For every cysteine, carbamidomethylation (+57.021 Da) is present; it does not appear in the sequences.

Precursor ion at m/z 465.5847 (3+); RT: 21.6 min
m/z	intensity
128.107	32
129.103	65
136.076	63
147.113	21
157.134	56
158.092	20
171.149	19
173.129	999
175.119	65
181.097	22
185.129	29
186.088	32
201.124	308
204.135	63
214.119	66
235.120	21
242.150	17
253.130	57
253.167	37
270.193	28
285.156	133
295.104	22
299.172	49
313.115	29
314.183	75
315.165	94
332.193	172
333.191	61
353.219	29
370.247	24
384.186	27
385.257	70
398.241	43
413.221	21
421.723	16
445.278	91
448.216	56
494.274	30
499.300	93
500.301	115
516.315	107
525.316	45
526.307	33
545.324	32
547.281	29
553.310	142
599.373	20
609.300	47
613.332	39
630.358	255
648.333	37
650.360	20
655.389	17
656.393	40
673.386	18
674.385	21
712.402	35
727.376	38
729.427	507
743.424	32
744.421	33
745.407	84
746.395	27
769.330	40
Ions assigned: 175.119 y1+ +R, 333.191 y3+ +SA, 448.216 y4+ +D, 547.281 y5+ +V, 648.333 y6+ +T, 421.723 y8++ +PP, 270.193 b2+ +LR, 553.310 b5+ +PGE, 650.360 b6+ +P, 158.092 y1-NH3+, 727.376 y7-H2O+, 253.167 b2-NH3+, 525.316 a5+
Match: LRPGEPPTVDSAR, 0.90
Elemental formula: C59H99N19O20 | Calculated mass: 1393.7314 Da | Share of listed intensity explained: 12% | Cleavages seen: 8 of 12 | Measured neutral mass: 1393.732 Da | Order not shown by the fragments: L1-R2, P3-E5, S11-A12

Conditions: The sample is from Moorella thermoacetica ATCC 39073. Recorded for this sample: strain: ATCC 39073. Proteolysis: trypsin. Fragmentation was carried out by HCD, with Orbitrap Fusion Lumos as the instrument.